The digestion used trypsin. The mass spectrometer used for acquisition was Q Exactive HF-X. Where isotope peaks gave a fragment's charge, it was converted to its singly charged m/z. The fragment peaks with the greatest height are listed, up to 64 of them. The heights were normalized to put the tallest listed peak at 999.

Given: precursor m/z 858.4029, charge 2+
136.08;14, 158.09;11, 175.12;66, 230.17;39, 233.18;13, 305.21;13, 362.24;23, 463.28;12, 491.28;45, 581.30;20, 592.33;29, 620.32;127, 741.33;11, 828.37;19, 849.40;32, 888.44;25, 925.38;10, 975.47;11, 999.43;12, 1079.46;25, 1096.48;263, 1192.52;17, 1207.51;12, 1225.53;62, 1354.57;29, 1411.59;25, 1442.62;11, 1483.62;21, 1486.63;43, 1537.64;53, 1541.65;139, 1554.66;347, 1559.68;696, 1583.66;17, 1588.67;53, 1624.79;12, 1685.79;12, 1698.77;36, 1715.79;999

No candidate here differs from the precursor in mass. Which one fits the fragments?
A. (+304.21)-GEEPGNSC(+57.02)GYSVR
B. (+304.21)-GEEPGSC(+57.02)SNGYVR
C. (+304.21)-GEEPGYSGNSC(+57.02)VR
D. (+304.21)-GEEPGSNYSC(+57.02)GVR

A, namely (+304.21)-GEEPGNSC(+57.02)GYSVR. For the b and y ions, the match counts are 15 for A, 9 for B, 9 for C and 11 for D.

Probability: 99%
Fragment ions:
175.12,y1
581.30,y5
741.33,y6
828.37,y7
999.43,y9
1096.48,y10
1225.53,y11
1354.57,y12
362.24,b1
491.28,b2
620.32,b3
888.44,b6
975.47,b7
1192.52,b9
1442.62,b11
158.09,y1-17
925.38,y8-17
1079.46,y10-17
1207.51,y11-18
463.28,a2
592.33,a3
849.40,precursor-18^2
1715.79,precursor
136.08,imm(Y)
305.21,tag ion